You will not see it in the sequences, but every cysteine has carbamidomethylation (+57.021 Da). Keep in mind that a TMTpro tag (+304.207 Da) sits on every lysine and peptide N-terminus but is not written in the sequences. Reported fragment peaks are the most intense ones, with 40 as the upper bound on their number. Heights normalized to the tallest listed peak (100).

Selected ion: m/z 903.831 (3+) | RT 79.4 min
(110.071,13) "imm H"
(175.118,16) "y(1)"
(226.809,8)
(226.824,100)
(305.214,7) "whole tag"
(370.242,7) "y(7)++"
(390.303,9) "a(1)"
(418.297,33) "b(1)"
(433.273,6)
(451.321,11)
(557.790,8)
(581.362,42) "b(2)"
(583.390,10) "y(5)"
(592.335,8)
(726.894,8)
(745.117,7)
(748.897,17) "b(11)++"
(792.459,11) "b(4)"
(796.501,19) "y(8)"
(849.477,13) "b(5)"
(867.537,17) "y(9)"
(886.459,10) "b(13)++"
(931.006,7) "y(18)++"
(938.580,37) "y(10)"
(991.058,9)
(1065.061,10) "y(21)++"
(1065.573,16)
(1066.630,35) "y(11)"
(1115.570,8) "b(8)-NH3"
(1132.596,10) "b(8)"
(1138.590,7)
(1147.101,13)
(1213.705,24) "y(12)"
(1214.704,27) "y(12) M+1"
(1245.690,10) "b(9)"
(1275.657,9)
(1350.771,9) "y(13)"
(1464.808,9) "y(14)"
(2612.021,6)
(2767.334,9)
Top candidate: LYPNGPADINHFQAAGGVPVLVR
Assignment confidence: confident
Theoretical neutral mass: 2708.4723 Da | Bond coverage: 15 of 22 | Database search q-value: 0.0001 | Observed mass: 2708.471 Da | Residues whose order the peaks leave open: P3-N4, P6-D8, G17-V18, P19-V22

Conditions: Protease: trypsin. Run on Orbitrap Fusion Lumos.